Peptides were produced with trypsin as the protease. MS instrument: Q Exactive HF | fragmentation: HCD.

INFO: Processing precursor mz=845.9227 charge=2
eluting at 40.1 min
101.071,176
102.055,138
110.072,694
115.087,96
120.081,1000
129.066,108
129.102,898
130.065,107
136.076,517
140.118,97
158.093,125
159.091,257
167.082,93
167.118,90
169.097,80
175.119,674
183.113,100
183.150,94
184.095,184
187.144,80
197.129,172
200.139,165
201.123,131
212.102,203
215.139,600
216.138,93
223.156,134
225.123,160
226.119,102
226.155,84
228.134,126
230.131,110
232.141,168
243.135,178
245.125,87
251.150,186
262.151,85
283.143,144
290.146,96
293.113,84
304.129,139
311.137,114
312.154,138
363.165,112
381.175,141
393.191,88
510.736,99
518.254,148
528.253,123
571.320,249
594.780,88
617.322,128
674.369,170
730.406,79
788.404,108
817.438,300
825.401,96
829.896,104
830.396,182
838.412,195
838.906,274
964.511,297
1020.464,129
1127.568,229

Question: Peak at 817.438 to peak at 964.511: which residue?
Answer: The spacing comes out at 147.073. That corresponds to phenylalanine (F), residue mass 147.068.

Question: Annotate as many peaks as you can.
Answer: {"a1": 102.055, "imm(F)": 120.081, "imm(Y)": 136.076, "y1-NH3": 158.093, "y1": 175.119, "a2": 215.139, "b2-H2O": 225.123, "b2": 243.135, "y2": 290.146, "b3-H2O": 312.154, "y3": 518.254, "y4": 617.322, "y5": 730.406, "y6": 817.438, "y7": 964.511, "y8": 1127.568}

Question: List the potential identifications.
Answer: ELSSFYFSIVK(+100.02)DR
Match probability: 0.99

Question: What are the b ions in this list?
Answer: b2.

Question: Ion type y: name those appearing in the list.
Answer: y1, y2, y3, y4, y5, y6, y7 and y8.

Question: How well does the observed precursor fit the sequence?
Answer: theoretical_mz=845.9198; error=+3.5 ppm.